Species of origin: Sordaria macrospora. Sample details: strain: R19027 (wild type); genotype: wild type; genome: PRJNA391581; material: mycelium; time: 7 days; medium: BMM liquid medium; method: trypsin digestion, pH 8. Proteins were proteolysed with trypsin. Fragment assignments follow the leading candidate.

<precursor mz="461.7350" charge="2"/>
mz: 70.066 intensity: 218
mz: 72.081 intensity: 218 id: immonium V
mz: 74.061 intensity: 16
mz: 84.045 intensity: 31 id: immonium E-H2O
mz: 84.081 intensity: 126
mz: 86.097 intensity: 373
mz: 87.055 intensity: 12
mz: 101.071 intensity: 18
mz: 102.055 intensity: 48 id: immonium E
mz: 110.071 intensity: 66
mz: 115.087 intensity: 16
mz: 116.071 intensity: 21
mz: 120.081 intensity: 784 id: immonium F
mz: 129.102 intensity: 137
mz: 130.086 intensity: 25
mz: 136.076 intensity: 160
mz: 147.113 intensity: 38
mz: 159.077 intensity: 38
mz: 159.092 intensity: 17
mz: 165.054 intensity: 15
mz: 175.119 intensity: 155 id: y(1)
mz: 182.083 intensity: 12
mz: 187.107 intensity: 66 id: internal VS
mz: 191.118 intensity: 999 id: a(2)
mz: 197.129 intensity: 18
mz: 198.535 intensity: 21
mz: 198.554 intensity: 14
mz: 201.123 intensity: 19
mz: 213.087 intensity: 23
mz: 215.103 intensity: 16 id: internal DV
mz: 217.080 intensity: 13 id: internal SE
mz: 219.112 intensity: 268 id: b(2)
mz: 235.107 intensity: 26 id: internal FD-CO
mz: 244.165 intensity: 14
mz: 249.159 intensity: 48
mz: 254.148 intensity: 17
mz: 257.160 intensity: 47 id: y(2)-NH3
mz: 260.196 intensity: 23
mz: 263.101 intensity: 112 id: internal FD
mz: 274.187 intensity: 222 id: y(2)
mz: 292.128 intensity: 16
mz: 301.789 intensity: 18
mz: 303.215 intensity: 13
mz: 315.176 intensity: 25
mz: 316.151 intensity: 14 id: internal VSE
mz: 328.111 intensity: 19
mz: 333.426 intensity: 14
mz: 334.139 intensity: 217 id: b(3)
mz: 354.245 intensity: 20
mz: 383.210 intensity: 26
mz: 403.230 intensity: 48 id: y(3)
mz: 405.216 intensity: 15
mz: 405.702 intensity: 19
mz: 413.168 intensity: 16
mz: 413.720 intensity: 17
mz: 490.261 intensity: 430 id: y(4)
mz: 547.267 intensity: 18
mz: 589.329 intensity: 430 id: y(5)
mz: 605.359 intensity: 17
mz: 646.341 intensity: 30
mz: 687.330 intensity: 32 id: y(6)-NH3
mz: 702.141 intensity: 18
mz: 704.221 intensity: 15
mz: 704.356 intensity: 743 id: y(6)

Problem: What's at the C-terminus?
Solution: That is arginine (R).

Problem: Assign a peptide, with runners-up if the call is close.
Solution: AFDVSEVR (0.99)

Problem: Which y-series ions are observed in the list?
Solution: y1, y2, y3, y4, y5 and y6.

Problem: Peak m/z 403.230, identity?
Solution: Peak at m/z 403.230, assigned y(3): the last 3 residues (EVR), charge 1+.